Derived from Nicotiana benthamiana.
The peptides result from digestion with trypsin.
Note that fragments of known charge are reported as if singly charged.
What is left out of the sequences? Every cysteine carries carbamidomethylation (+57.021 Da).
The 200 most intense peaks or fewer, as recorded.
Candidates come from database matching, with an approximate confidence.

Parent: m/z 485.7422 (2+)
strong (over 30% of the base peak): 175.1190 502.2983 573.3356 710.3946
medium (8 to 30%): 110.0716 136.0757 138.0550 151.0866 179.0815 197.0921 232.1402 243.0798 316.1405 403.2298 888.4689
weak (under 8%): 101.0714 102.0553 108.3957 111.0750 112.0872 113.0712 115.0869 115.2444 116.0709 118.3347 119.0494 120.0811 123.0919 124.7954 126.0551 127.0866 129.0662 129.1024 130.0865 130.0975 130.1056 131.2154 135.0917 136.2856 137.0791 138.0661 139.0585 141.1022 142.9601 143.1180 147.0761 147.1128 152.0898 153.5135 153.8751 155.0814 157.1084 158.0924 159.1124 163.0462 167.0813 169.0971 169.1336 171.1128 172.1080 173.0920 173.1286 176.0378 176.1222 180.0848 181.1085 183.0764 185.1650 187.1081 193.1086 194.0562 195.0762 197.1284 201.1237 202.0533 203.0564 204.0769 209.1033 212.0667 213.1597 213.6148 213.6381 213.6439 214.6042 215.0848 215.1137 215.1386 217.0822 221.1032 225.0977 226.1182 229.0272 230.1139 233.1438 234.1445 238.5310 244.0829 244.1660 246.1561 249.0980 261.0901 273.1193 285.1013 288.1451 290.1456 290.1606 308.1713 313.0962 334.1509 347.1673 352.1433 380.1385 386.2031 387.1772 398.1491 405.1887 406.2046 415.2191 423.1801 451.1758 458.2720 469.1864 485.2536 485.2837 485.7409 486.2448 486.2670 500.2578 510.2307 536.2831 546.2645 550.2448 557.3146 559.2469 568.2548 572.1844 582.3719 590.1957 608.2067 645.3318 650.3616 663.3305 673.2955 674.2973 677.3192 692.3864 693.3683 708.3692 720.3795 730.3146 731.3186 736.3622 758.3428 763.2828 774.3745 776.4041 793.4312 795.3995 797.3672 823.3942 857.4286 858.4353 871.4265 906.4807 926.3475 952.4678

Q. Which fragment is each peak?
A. 175.1190 = y1, 290.1456 = y2, 403.2298 = y3, 502.2983 = y4, 573.3356 = y5, 710.3946 = y6, 857.4286 = y7, 261.0901 = b2, 398.1491 = b3, 469.1864 = b4, 568.2548 = b5, 157.1084 = y1-H2O, 158.0924 = y1-NH3, 273.1193 = y2-NH3, 386.2031 = y3-NH3, 692.3864 = y6-H2O, 693.3683 = y6-NH3, 793.4312 = y7-CH4SO, 197.0921 = b2-CH4SO, 243.0798 = b2-H2O, 334.1509 = b3-CH4SO, 380.1385 = b3-H2O, 405.1887 = b4-CH4SO, 451.1758 = b4-H2O, 550.2448 = b5-H2O, 663.3305 = b6-H2O, 485.7409 = prec 2+, 143.1180 = int(AV-CO), 171.1128 = int(AV), 181.1085 = int(HA-CO), 185.1650 = int(VI-CO), 209.1033 = int(HA), 213.1597 = int(VI), 285.1013 = int(M[+15.9949]H), 308.1713 = int(HAV), 110.0716 = immonium H, 112.0872 = immonium R-NH3, 111.0750 = immonium H M+1, 176.1222 = y1 M+1, 244.0829 = b2-H2O M+1, 486.2448 = prec 2+ M+1, 858.4353 = y7 M+1

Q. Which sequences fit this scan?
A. [+42.0106]-AM[+15.9949]HAVIDR
Conf.: strong
Also possible: none

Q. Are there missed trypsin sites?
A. Count: 0.

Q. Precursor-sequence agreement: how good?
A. By calculation the m/z is 485.7424, which means an error of -0.4 ppm.

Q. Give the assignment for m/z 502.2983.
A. Ion y4 is the peak at m/z 502.2983: the last 4 residues (VIDR), charge 1+.

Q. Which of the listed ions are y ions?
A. y1, y2, y3, y4, y5, y6 and y7.